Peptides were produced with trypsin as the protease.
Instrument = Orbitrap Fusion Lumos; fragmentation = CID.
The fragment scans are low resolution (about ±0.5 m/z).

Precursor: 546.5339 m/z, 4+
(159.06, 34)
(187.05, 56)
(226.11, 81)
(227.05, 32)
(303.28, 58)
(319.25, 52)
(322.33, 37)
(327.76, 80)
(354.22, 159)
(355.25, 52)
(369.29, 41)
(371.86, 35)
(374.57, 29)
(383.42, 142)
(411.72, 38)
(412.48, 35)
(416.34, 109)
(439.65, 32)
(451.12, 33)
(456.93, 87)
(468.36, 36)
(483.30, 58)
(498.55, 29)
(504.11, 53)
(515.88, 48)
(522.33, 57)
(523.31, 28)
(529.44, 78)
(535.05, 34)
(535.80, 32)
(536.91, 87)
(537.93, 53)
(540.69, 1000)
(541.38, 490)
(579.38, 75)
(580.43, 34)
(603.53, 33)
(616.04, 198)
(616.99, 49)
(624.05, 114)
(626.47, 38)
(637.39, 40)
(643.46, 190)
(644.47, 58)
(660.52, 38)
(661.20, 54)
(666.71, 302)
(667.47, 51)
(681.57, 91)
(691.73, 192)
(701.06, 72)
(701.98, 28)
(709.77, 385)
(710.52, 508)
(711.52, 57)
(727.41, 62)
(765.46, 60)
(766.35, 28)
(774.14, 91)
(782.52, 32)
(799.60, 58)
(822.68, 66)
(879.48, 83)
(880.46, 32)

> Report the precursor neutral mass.
That works out to 2182.106 Da: (m/z − 1.00728) × 4.

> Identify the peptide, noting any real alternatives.
SVKPGAPQGMSLLMTHTYHK (confidence 99%)

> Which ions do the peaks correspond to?
b6 (540.69), y12 2+ (709.77), y18 3+ (666.71), y10 2+ (616.04), b8 2+ (383.42), y17 3+ (624.05), y13 2+ (774.14), y11 2+ (681.57), b7 (637.39)

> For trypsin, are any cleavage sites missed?
None present.

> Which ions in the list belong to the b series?
b6, b7 and b8.

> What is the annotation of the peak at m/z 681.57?
The signal at m/z 681.57 corresponds to y11 2+, namely the last 11 residues (MSLLMTHTYHK), charge 2+.